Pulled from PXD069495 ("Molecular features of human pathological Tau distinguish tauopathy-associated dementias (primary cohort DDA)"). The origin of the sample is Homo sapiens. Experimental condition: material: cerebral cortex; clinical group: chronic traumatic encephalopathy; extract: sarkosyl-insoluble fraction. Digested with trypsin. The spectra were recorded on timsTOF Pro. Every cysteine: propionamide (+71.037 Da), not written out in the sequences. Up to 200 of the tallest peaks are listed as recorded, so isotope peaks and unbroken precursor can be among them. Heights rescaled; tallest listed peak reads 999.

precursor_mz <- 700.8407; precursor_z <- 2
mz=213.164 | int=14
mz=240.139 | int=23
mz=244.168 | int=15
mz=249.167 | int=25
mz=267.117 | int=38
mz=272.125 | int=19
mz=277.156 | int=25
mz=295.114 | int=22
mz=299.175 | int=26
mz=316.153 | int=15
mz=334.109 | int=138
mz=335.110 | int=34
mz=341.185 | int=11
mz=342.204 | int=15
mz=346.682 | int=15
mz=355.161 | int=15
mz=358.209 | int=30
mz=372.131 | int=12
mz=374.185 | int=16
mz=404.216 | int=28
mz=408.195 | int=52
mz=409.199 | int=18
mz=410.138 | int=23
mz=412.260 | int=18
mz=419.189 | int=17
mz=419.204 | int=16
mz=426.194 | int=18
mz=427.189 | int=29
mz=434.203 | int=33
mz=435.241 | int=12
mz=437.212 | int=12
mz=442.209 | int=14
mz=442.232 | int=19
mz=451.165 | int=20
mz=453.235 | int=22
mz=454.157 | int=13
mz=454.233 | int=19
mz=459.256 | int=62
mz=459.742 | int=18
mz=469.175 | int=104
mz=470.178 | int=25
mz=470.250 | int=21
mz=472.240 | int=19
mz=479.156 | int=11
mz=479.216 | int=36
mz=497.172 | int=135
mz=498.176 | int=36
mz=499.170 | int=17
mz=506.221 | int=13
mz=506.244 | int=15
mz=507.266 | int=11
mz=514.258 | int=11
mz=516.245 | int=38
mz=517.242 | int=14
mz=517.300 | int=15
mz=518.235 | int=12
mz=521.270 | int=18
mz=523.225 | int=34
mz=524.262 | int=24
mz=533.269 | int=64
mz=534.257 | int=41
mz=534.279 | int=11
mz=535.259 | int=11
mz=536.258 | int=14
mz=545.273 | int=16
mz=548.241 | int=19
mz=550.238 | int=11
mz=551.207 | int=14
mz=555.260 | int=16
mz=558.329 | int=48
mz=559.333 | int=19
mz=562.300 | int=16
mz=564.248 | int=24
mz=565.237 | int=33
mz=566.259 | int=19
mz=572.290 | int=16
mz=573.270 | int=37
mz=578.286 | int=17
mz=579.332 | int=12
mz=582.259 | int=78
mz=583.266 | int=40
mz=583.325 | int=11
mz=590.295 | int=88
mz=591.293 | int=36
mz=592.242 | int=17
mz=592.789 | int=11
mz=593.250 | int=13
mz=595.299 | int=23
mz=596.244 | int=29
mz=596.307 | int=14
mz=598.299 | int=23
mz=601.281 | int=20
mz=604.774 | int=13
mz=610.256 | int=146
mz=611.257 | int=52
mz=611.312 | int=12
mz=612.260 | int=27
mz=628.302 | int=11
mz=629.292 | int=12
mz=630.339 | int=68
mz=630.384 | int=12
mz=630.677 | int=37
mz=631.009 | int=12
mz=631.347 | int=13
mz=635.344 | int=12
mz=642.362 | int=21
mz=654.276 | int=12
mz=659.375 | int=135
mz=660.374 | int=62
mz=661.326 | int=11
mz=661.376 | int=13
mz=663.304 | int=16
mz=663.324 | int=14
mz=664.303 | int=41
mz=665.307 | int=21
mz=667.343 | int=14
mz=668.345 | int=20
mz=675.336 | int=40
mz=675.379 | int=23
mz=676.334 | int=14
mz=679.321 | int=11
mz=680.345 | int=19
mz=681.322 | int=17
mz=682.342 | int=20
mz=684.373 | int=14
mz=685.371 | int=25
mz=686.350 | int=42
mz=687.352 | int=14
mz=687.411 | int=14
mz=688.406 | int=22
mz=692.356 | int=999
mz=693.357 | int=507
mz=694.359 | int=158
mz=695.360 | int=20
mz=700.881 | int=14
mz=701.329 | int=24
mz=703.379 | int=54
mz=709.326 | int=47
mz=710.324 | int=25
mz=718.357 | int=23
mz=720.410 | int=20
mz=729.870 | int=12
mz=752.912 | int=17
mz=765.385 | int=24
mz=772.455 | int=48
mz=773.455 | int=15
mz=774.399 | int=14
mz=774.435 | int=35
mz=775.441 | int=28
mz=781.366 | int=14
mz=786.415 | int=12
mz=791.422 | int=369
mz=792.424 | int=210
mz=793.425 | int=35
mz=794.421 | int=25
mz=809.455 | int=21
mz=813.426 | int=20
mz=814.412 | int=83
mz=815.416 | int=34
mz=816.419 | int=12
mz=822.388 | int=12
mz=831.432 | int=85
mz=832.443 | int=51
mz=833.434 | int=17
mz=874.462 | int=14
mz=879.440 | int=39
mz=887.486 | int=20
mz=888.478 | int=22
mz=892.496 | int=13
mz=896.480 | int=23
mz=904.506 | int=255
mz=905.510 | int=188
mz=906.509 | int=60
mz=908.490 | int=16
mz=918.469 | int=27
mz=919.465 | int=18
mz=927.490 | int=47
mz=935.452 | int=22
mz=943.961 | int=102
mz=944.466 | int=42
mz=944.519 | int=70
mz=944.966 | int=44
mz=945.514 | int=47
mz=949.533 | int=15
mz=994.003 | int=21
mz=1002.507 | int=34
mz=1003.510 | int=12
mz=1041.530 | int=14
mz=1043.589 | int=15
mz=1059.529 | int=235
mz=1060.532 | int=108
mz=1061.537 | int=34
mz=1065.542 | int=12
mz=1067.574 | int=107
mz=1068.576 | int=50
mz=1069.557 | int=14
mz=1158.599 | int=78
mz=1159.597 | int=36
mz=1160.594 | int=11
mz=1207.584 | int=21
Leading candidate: SDMYLVPAAMFR (confidence 99%)
Monoisotopic mass: 1399.6628 Da; Explained intensity: 51%; Bond coverage: 7 of 11; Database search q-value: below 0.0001; From protein: Glutamine synthetase (GLUL, P15104); Position in protein: 75-86; Protein's organism: Homo sapiens; Observed mass: 1399.667 Da
Annotated peaks: 453.235 (y_3); 524.262 (y_4); 595.299 (y_5); 692.356 (y_6); 346.682 (y_6^2); 791.422 (y_7); 904.506 (y_8); 1067.574 (y_9); 334.109 (b_3); 497.172 (b_4); 610.256 (b_5); 709.326 (b_6); 578.286 (y_5-NH3); 675.336 (y_6-NH3); 774.399 (y_7-NH3); 887.486 (y_8-NH3); 479.156 (b_4-H2O); 592.242 (b_5-H2O); 469.175 (a_4); 582.259 (a_5); 267.117 (internal-MY-CO); 277.156 (internal-YL); 295.114 (internal-MY); 408.195 (internal-MYL); 410.138 (internal-DMY); 507.266 (internal-MYLV); 523.225 (internal-DMYL); 335.110 (b_3+i); 409.199 (internal-MYL+i); 470.178 (a_4+i); 498.176 (b_4+i); 583.266 (a_5+i); 593.250 (b_5-H2O+i); 596.307 (y_5+i); 611.257 (b_5+i); 612.260 (b_5+2i); 676.334 (y_6-NH3+i); 693.357 (y_6+i); 694.359 (y_6+2i); 695.360 (y_6+3i); 710.324 (b_6+i); 792.424 (y_7+i); 793.425 (y_7+2i); 905.510 (y_8+i); 906.509 (y_8+2i); 1068.576 (y_9+i)